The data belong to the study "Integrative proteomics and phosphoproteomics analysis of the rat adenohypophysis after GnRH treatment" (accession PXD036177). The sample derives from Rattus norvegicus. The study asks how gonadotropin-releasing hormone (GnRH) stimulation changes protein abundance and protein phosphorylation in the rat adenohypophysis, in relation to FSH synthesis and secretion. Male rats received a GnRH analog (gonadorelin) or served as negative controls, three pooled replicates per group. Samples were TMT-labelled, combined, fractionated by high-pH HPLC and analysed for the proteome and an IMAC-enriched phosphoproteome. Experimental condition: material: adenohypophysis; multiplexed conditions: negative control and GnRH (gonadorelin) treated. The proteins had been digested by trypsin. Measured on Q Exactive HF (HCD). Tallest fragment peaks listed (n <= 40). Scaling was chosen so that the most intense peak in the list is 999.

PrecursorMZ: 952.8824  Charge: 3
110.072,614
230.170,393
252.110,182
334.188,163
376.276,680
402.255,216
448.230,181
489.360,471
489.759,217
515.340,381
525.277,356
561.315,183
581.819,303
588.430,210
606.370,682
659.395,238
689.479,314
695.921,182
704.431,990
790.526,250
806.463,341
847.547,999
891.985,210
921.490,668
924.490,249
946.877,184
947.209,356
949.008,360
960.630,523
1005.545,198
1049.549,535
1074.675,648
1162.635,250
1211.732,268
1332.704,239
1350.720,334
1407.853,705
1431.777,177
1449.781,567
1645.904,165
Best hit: (tmt)-TAIGSFN(deam)GALSTVPVHNLGTTVIK(tmt)
Match probability: 0.99
Modifications: a TMT 6/10/11-plex tag on the N-terminus, deamidation on N7 and a TMT 6/10/11-plex tag on K24
Theoretical neutral mass: 2855.6162 Da
Intensity explained: 93%
Precursor neutral mass: 2855.625 Da
Residues the ladder does not order: T1-A2, G4-S5, G8-A9, S11-T12, P14-V15
Annotated peaks:
mz,ion
110.072,imm. H
230.170,whole tag
252.110,internal-HN
334.188,internal-PVH
376.276,y1
402.255,b2
448.230,internal-PVHN
489.360,y2
515.340,b3
561.315,internal-PVHNL
588.430,y3
606.370,y9++
659.395,b5
689.479,y4
695.921,y11-NH3++
704.431,y11++
790.526,y5
806.463,b6
847.547,y6
891.985,b16++
921.490,b7
946.877,precursor-H2O+++
947.209,precursor-NH3+++
949.008,b17++
960.630,y7
1005.545,b18++
1049.549,b9
1074.675,y8
1162.635,b10
1211.732,y9
1332.704,b12-H2O
1350.720,b12
1407.853,y11
1431.777,b13-H2O
1449.781,b13
1645.904,b15